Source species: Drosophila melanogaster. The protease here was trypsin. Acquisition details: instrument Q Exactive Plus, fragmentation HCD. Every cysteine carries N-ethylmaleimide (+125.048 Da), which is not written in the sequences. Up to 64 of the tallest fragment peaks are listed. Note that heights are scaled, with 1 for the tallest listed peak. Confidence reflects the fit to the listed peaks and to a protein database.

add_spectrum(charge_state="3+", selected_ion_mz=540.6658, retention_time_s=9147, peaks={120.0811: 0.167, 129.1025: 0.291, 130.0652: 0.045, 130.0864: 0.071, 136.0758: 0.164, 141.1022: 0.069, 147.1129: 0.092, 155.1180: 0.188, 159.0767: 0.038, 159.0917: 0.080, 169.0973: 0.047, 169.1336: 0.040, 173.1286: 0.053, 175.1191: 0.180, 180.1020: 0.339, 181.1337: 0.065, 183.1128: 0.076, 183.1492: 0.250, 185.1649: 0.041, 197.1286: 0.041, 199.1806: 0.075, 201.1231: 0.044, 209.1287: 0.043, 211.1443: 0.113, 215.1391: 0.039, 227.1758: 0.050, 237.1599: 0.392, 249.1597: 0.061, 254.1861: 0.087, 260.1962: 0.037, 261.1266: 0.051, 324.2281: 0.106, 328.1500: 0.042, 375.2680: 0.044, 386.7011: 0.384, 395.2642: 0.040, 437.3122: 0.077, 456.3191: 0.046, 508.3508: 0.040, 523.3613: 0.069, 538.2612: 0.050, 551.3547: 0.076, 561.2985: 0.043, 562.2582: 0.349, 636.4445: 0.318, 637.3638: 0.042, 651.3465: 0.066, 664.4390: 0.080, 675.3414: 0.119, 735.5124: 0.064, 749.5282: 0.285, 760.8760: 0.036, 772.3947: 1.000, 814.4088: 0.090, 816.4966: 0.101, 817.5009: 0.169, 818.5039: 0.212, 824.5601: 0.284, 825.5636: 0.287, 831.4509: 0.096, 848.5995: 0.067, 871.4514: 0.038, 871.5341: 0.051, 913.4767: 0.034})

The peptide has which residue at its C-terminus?
The residue is arginine (R).

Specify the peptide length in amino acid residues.
A total of 15 residues.

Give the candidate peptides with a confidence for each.
IKAPIIIVPIGSQDR, probability 0.99

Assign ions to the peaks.
y1 175.1191
y5 562.2582
y6 675.3414
y7 772.3947
y7++ 386.7011
b5 523.3613
b6 636.4445
b7 749.5282
b7++ 375.2680
b8 848.5995
b4-NH3++ 197.1286
int PII 324.2281
int APII 395.2642
int PIII 437.3122

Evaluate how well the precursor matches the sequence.
The m/z calculates to 540.6663, so the error is -0.9 ppm.